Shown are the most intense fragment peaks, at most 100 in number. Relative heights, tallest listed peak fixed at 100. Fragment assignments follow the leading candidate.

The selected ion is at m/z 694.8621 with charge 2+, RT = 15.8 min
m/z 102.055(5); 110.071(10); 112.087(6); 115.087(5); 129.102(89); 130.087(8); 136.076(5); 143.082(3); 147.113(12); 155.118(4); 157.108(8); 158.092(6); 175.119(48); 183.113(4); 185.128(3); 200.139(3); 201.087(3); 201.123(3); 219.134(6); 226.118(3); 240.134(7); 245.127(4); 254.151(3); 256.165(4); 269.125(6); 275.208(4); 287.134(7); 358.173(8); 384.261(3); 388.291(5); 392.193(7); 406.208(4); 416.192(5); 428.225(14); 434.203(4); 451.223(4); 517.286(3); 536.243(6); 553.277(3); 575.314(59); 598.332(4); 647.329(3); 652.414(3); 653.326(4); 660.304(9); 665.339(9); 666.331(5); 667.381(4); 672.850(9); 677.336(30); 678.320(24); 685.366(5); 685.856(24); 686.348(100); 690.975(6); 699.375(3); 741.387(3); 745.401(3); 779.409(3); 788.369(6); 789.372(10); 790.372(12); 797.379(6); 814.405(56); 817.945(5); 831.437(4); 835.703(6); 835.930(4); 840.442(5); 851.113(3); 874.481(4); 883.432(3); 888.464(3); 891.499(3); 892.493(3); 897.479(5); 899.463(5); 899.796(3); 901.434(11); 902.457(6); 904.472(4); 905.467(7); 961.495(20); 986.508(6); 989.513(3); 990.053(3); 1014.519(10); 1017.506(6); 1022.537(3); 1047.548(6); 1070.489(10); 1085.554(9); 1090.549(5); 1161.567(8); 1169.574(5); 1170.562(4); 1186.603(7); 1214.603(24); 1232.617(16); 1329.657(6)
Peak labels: 175.12 -> y(1) +R, 575.31 -> y(5), 904.47 -> y(8) +LTD, 961.50 -> y(9) +G, 1090.55 -> y(10) +E, 1161.57 -> y(11) +A, 1232.62 -> y(12) +A, 428.23 -> b(4), 598.33 -> b(6) +GL, 699.38 -> b(7) +T, 814.41 -> b(8) +D, 901.43 -> b(9) +S, 451.22 -> b(9)(2+), 1014.52 -> b(10) +I, 1085.55 -> b(11) +A, 1214.60 -> b(12) +E, 157.11 -> y(1)-H2O, 158.09 -> y(1)-NH3, 287.13 -> y(2)-NH3, 358.17 -> y(3)-NH3, 797.38 -> b(8)-NH3, 883.43 -> b(9)-H2O, 1186.60 -> a(12), 685.86 -> parent-H2O(2+), 686.35 -> parent-NH3(2+), 115.09 -> internal AA-CO, 143.08 -> internal AA, 183.11 -> internal SI-H2O, 185.13 -> internal IA, 201.09 -> internal AE, 201.12 -> internal SI, 102.06 -> Imm-E, 112.09 -> Imm-R-NH3
Candidates: {"RAAEGLTDSIAER": 0.99}
PTMs: none
Elemental formula: C56H97N19O22
Calculated monoisotopic mass: 1387.7056 Da
Precursor mass error: +2.9 ppm
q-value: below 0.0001
Organism: Akkermansia muciniphila
Measured neutral mass: 1387.710 Da

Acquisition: The sample was taken from Akkermansia muciniphila ATCC BAA-835. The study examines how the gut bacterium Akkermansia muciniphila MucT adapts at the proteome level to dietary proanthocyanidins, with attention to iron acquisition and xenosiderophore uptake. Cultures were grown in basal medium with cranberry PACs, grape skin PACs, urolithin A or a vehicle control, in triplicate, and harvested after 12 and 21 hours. Experimental condition: strain: MucT (ATCC BAA-835); material: cells; medium: basal medium; treatment: vehicle control; time: 21 h. The proteins were cleaved with trypsin. Acquired on Orbitrap Exploris 480 with HCD.